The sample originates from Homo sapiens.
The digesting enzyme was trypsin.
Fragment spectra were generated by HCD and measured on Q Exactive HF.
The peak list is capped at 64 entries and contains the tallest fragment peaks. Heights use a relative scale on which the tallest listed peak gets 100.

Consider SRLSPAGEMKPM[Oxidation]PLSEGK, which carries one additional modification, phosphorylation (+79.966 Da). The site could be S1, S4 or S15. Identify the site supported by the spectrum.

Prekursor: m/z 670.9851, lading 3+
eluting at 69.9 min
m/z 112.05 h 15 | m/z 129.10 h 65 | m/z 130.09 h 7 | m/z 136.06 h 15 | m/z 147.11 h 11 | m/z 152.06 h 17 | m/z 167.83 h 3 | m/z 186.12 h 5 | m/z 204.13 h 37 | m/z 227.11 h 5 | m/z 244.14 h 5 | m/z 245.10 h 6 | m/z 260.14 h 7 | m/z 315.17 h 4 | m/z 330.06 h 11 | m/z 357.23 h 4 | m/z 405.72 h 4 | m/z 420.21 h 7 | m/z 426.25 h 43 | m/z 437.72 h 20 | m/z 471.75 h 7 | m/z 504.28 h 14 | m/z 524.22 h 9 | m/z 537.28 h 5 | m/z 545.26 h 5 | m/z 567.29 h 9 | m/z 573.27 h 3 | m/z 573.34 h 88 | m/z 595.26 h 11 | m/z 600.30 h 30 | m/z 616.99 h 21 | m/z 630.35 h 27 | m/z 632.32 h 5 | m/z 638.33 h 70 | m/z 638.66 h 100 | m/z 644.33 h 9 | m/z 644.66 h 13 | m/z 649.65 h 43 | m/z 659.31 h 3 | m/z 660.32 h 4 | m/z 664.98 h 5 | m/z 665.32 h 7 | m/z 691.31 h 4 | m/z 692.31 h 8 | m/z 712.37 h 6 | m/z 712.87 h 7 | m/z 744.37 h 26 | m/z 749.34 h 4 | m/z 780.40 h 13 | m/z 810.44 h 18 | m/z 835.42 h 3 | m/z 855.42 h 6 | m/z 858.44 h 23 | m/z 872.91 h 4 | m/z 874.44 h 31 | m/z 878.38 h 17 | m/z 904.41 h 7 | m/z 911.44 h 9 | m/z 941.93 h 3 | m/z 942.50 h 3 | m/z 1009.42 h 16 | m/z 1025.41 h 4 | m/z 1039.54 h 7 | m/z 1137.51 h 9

Supporting ion data: b2 at 244.14 and b3 at 357.23. Fit: S4, not S1. Checked against y6 at 630.35, y14++ at 744.37 and y8 at 874.44: S4 fits, no fit for S15. With the modification at S4, the peptide reads SRLS[Phospho]PAGEMKPM[Oxidation]PLSEGK.

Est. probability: 0.99
Assignments: 147.11 -> y1 | 204.13 -> y2 | 420.21 -> y4 | 630.35 -> y6 | 874.44 -> y8 | 437.72 -> y8++ | 567.29 -> y10++ | 660.32 -> y12++ | 744.37 -> y14++ | 244.14 -> b2 | 357.23 -> b3 | 524.22 -> b4 | 692.31 -> b6 | 749.34 -> b7 | 878.38 -> b8 | 1009.42 -> b9 | 1137.51 -> b10 | 691.31 -> b12++ | 904.41 -> b16++ | 129.10 -> y1-H2O | 130.09 -> y1-NH3 | 186.12 -> y2-H2O | 315.17 -> y3-H2O | 810.44 -> y8-CH4SO | 405.72 -> y8-CH4SO++ | 712.37 -> y14-CH4SO++ | 835.42 -> y16-H3PO4++ | 227.11 -> b2-NH3 | 426.25 -> b4-H3PO4 | 780.40 -> b8-H3PO4 | 911.44 -> b9-H3PO4 | 1039.54 -> b10-H3PO4 | 855.42 -> b16-H3PO4++ | 638.33 -> precursor-H3PO4+++ | 649.65 -> precursor-CH4SO+++ | 664.98 -> precursor-H2O+++ | 665.32 -> precursor-NH3+++ | 245.10 -> int PM[Oxidation] | 260.14 -> int MK | 638.66 -> precursor-H3PO4+++ isotope | 712.87 -> y14-CH4SO++ isotope